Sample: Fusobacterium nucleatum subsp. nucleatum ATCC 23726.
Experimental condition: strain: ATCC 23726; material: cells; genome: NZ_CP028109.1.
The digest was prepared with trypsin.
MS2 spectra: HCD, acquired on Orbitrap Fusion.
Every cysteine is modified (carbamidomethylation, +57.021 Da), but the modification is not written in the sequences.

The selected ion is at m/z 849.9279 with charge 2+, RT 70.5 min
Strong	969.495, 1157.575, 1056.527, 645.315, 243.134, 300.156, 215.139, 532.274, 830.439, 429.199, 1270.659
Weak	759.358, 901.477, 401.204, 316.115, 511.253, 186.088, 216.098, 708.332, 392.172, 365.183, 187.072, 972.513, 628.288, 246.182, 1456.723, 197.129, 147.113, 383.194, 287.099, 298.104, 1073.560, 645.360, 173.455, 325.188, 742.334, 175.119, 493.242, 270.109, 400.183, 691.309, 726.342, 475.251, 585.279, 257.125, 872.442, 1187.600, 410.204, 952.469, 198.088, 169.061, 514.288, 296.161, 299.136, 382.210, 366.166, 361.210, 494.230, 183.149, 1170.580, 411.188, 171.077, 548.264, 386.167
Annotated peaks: 169.061: internal-EG-H2O, 175.119: y(1), 187.072: internal-EG, 215.139: a(2), 243.134: b(2), 298.104: internal-EGE-H2O, 300.156: b(3), 316.115: internal-EGE, 325.188: internal-PIN, 382.210: internal-INPG, 392.172: y(3), 401.204: a(4), 411.188: b(4)-H2O, 429.199: b(4), 548.264: y(5), 628.288: y(6)-NH3, 645.315: y(6), 742.334: y(7)-NH3, 759.358: y(7), 872.442: y(8), 952.469: y(9)-NH3, 969.495: y(9), 1056.527: y(10), 1157.575: y(11), 1270.659: y(12), 1456.723: y(14)
Ranking: {"LEGEITSPINPGVGCR": "99%"}
PTMs: only the fixed ones | Calculated mass: 1697.8407 Da | Precursor mass error: +0.3 ppm | Explained intensity: 63% | Cleavages seen: 12 of 15 | Protein match: ABC transporter, ATP-binding protein (oppF4, D5RBU9) | Taxon: Fusobacterium nucleatum | Precursor neutral mass: 1697.841 Da | Stretches of unproven order: L1-E2, G12-V13, G14-C15